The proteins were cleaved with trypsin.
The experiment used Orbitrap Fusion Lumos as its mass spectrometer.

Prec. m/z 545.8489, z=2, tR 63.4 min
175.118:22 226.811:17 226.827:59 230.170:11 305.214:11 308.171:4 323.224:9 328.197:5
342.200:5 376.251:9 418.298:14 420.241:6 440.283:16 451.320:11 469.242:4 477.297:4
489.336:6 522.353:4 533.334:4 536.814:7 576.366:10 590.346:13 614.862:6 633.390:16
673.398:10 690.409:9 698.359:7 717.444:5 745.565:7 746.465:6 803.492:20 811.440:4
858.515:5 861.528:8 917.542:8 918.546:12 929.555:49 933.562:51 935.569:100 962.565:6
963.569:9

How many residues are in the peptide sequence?
The peptide has 8 residues.

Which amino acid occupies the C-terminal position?
Arginine, i.e. R.

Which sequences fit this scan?
(+304.21)-LASGLGLR
ID confidence: 99%

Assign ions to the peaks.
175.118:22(y1) 226.811:17(?) 226.827:59(?) 230.170:11(?) 305.214:11(tag ion) 308.171:4(?) 323.224:9(?) 328.197:5(y3-NH3)
342.200:5(?) 376.251:9(?) 418.298:14(b1) 420.241:6(?) 440.283:16(?) 451.320:11(?) 469.242:4(?) 477.297:4(?)
489.336:6(b2) 522.353:4(?) 533.334:4(?) 536.814:7(?) 576.366:10(b3) 590.346:13(?) 614.862:6(?) 633.390:16(b4)
673.398:10(y7) 690.409:9(?) 698.359:7(?) 717.444:5(?) 745.565:7(?) 746.465:6(b5) 803.492:20(b6) 811.440:4(?)
858.515:5(?) 861.528:8(?) 917.542:8(?) 918.546:12(?) 929.555:49(?) 933.562:51(?) 935.569:100(?) 962.565:6(?)
963.569:9(?)